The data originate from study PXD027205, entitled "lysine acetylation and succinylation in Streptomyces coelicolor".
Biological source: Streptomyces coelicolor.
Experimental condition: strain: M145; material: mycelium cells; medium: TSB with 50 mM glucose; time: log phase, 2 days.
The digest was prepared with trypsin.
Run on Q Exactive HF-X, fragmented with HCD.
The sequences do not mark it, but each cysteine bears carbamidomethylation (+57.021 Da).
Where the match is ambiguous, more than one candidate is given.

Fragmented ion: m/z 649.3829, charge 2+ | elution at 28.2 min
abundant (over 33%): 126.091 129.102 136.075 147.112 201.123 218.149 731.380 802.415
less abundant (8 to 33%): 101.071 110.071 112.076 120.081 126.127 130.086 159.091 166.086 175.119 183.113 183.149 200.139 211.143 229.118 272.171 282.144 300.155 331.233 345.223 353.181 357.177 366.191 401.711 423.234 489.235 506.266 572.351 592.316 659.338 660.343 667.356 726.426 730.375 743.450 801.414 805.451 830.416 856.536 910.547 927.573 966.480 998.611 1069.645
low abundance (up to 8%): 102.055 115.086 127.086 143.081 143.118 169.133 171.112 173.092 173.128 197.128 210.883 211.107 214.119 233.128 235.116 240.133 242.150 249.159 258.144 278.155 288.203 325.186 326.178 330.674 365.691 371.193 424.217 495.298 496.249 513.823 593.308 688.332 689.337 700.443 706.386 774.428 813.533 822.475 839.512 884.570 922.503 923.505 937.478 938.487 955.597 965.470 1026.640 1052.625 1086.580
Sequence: EVAAALK[Carbamyl]NIGIR 90%
Monoisotopic mass: 1296.7514 Da | Order taken from the database: E1-V2, N8-I9
Fragment assignments:
y1: 175.119
y2: 288.203
y3: 345.223
y5: 572.351
y6: 743.450
y7: 856.536
y8: 927.573
y9: 998.611
y10: 1069.645
b2: 229.118
b3: 300.155
b4: 371.193
y7-NH3: 839.512
y8-NH3: 910.547
y10-NH3: 1052.625
b2-H2O: 211.107
b3-H2O: 282.144
b4-H2O: 353.181
b5-H2O: 424.217
a1: 102.055
a2: 201.123
int(AAA): 214.119
int(VAA): 242.150